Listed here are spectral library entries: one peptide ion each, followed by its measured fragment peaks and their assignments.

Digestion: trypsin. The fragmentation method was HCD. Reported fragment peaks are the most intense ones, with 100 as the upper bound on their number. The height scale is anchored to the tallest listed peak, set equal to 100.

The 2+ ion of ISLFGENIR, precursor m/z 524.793
120.081: 19 <imm(F)>
125.107: 1
128.108: 1
136.075: 2
155.117: 2
158.091: 1 <y1-NH3>
173.128: 38 <a2>
175.119: 12 <y1>
183.113: 10 <b2-H2O>
201.124: 31 <b2>
205.098: 1 <int(FG)>
228.133: 2 <int(NI)>
233.165: 13 <int(LF-CO)>
261.160: 3 <int(LF)>
271.178: 2 <y2-NH3>
283.144: 1
288.202: 3 <y2>
296.197: 18 <b3-H2O>
301.114: 3 <int(GEN)>
314.206: 2 <b3>
334.140: 1 <int(FGE)>
348.192: 1 <int(SLF)>
368.193: 4 <y6^2>
385.219: 3 <y3-NH3>
386.207: 2
402.247: 8 <y3>
431.160: 1
433.279: 1
448.186: 2
521.032: 1
531.290: 7 <y4>
533.271: 1
561.262: 2
570.302: 1 <y5-H2O>
571.284: 3 <y5-NH3>
588.310: 77 <y5>
717.367: 1 <y6-H2O>
718.355: 3 <y6-NH3>
735.378: 100 <y6>
848.463: 45 <y7>
917.488: 5 <y8-H2O>
935.248: 1
935.494: 73 <y8>
945.481: 3
Match probability: 0.99

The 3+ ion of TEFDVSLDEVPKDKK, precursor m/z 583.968
120.081: 39 <imm(F)>
129.102: 18 <y1-H2O>
130.086: 6 <y1-NH3>
136.076: 4
140.071: 21
141.066: 3
147.113: 12 <y1>
159.077: 7
159.113: 2
168.065: 14
170.045: 3
173.128: 11 <int(SL-CO)>
175.119: 10
185.092: 17
186.076: 2
187.072: 3
187.108: 16 <y3-NH3^2>
199.181: 2
201.122: 6 <int(SL)>
203.103: 100 <a2>
213.087: 5 <b2-H2O>
215.103: 6 <int(DV)>
217.099: 7
217.132: 2
226.155: 11 <int(PK)>
229.118: 3 <int(LD)>
231.097: 58 <b2>
234.124: 22
235.107: 10 <int(FD-CO)>
244.130: 3 <int(KD)>
245.078: 3 <int(DE)>
245.091: 3
249.124: 3
257.198: 2 <y2-H2O>
259.107: 3
262.118: 12
263.103: 32 <int(FD)>
275.208: 19 <y2>
284.124: 4 <int(DVS-H2O)>
302.135: 5 <int(DVS)>
304.162: 3
316.150: 5 <int(SLD)>
318.109: 3
341.184: 7 <int(PKD)>
343.094: 2
344.146: 2 <int(DEV)>
362.172: 5 <int(FDV)>
372.223: 2 <y3-H2O>
374.134: 4
377.144: 5
390.237: 6 <y3>
396.206: 21
415.217: 3 <int(DVSL)>
418.240: 3
431.192: 5
445.199: 8
449.202: 4 <int(FDVS)>
453.719: 3
469.278: 16 <int(PKDK)>
479.764: 3 <y8^2>
493.193: 3 <b4>
516.268: 3
518.331: 2 <y4>
526.257: 2
527.258: 3
530.236: 2
532.246: 4
536.307: 4 <y9^2>
544.265: 6
547.285: 5
579.823: 17 <y10^2>
597.375: 6 <y5-H2O>
615.383: 60 <y5>
629.357: 11 <y11^2>
659.294: 3
677.312: 2
677.865: 3 <y12-H2O^2>
684.319: 4
686.872: 8 <y12^2>
694.352: 6
714.452: 9 <y6>
760.403: 12 <y13^2>
774.372: 3 <b7-H2O>
791.405: 53
797.408: 2
825.472: 3
843.488: 11 <y7>
884.445: 5
888.418: 3
906.434: 16
940.509: 4 <y8-H2O>
941.499: 2 <y8-NH3>
958.520: 26 <y8>
1012.536: 3
1071.604: 11 <y9>
1140.627: 2 <y10-H2O>
1158.637: 23 <y10>
1172.538: 3
1245.591: 5
1257.686: 3
Match probability: 0.99

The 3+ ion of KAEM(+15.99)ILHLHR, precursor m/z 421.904
120.081: 66
129.102: 98
130.087: 46
131.081: 13
133.061: 7
136.076: 34
143.082: 8
143.118: 6
145.098: 7
147.113: 65
155.118: 14
158.093: 10 <y1-NH3>
159.077: 16
167.082: 6
169.097: 6
173.092: 13
175.119: 100 <y1>
183.113: 12 <b2-NH3>
194.625: 5
195.077: 8
197.130: 8
199.072: 6
199.181: 10
201.086: 12
212.104: 12
216.099: 9
217.083: 6
219.150: 10
223.108: 7
223.155: 6
234.109: 10
247.144: 9
251.151: 10
260.198: 5
262.152: 5
267.113: 6
272.172: 16
281.666: 16 <y4^2>
284.125: 6
294.179: 8
295.150: 6 <b5^2>
308.670: 5
312.181: 23 <y2>
333.178: 10
333.666: 10
334.161: 10
338.209: 6 <y5^2>
339.165: 5
342.671: 38
347.134: 5
347.229: 8
348.121: 13 <int(AEM(+15.99))>
349.633: 7
362.635: 5
364.217: 8
368.635: 5
377.640: 21
383.203: 6
385.219: 26
390.204: 8
391.181: 5
394.895: 7
395.233: 7
404.211: 21
412.218: 12 <b4-CH4SO>
416.224: 9 <prec-NH3^3>
416.565: 8
425.262: 40 <y3>
436.269: 12
459.193: 5 <b4-NH3>
476.216: 6 <b4>
487.264: 11
491.783: 7
496.239: 20
500.790: 6
515.316: 9
516.324: 18
520.288: 10
536.310: 21 <y9-CH4SO^2>
546.300: 6
548.285: 36
562.323: 55 <y4>
568.305: 14 <y9^2>
572.277: 6 <b5-NH3>
589.303: 7 <b5>
594.290: 11
601.333: 6
609.324: 5
618.355: 9
619.319: 6
629.364: 5
630.371: 6
667.355: 30
675.407: 29 <y5>
695.353: 21
705.327: 5
706.341: 12
713.365: 7
788.485: 13 <y6>
871.523: 8 <y7-CH4SO>
Match probability: 0.99